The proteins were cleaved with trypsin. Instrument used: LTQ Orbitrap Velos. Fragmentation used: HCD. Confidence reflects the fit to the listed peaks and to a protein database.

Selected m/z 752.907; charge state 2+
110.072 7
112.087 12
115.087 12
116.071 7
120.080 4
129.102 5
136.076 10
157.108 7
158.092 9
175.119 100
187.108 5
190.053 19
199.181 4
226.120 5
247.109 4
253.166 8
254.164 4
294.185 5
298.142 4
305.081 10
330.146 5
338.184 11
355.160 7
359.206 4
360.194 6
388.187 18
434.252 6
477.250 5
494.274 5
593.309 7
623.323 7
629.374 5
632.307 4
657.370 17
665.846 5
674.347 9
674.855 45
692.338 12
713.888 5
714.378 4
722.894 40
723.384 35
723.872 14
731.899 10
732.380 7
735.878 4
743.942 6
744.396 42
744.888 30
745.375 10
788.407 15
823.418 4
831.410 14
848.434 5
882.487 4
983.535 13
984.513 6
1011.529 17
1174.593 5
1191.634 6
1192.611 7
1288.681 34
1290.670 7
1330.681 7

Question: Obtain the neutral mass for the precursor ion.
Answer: 1503.799 Da = 2 × (m/z − 1.00728).

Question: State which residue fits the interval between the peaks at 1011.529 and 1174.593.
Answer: Peak-to-peak difference 163.064; matches tyrosine (Y), residue mass 163.063.

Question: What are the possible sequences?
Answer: [Gln->pyro-Glu]-QYLLRPQEYRR (prob. 99%)

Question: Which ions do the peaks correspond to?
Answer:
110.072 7 [?]
112.087 12 [imm(R-NH3)]
115.087 12 [?]
116.071 7 [?]
120.080 4 [?]
129.102 5 [?]
136.076 10 [imm(Y)]
157.108 7 [y1-H2O]
158.092 9 [y1-NH3]
175.119 100 [y1]
187.108 5 [?]
190.053 19 [?]
199.181 4 [?]
226.120 5 [?]
247.109 4 [a2]
253.166 8 [?]
254.164 4 [?]
294.185 5 [?]
298.142 4 [?]
305.081 10 [?]
330.146 5 [?]
338.184 11 [?]
355.160 7 [int. PQE]
359.206 4 [?]
360.194 6 [a3]
388.187 18 [b3]
434.252 6 [?]
477.250 5 [y3-NH3]
494.274 5 [y3]
593.309 7 [?]
623.323 7 [y4]
629.374 5 [a5]
632.307 4 [?]
657.370 17 [b5]
665.846 5 [b10++]
674.347 9 [?]
674.855 45 [?]
692.338 12 [?]
713.888 5 [?]
714.378 4 [?]
722.894 40 [?]
723.384 35 [?]
723.872 14 [?]
731.899 10 [?]
732.380 7 [?]
735.878 4 [?]
743.942 6 [?]
744.396 42 [precursor-NH3++]
744.888 30 [?]
745.375 10 [?]
788.407 15 [?]
823.418 4 [?]
831.410 14 [y6-NH3]
848.434 5 [y6]
882.487 4 [b7]
983.535 13 [?]
984.513 6 [?]
1011.529 17 [b8]
1174.593 5 [b9]
1191.634 6 [?]
1192.611 7 [?]
1288.681 34 [?]
1290.670 7 [?]
1330.681 7 [b10]

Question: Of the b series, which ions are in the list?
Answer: b3, b5, b7, b8, b9 and b10.